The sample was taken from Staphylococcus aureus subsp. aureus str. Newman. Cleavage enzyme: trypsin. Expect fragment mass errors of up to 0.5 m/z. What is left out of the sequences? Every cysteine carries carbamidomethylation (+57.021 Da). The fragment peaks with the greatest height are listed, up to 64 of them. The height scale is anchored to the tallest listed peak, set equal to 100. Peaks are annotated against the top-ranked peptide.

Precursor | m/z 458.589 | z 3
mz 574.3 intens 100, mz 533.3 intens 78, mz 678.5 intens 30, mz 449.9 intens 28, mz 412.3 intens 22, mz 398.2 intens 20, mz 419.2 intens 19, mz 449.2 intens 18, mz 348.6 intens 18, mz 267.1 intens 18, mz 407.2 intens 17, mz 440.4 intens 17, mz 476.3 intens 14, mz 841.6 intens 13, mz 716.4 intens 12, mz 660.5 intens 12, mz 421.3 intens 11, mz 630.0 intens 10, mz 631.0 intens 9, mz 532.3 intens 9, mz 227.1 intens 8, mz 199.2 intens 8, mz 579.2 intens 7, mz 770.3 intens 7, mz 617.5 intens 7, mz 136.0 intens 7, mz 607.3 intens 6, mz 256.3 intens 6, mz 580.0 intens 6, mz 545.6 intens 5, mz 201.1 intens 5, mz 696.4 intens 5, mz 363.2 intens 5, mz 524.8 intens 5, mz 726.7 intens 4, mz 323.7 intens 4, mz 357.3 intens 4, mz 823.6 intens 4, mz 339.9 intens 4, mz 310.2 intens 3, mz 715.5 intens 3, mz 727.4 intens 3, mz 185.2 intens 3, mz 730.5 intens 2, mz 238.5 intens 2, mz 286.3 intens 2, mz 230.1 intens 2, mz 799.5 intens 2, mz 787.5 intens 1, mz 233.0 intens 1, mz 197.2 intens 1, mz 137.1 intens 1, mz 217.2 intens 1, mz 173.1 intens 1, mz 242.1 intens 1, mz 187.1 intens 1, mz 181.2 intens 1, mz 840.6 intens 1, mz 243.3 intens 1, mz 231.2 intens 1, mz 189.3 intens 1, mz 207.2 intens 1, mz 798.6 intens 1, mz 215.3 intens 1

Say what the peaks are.
136.0 (immonium Y), 185.2 (y1), 256.3 (y2), 267.1 (y5^2), 348.6 (y6^2), 363.2 (b3), 412.3 (b7-H2O^2), 419.2 (y3), 421.3 (b7^2), 449.9 (b8^2), 476.3 (y4), 533.3 (y5), 660.5 (b6-H2O), 678.5 (b6), 696.4 (y6), 823.6 (b7-H2O), 841.6 (b7)

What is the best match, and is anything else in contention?
#1 K[Label:13C(6)15N(2)]IIVDTYGGYAR[Label:13C(6)15N(4)] (0.99)

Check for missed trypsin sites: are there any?
Missed sites: 0.

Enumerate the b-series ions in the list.
b3, b6, b7 and b8.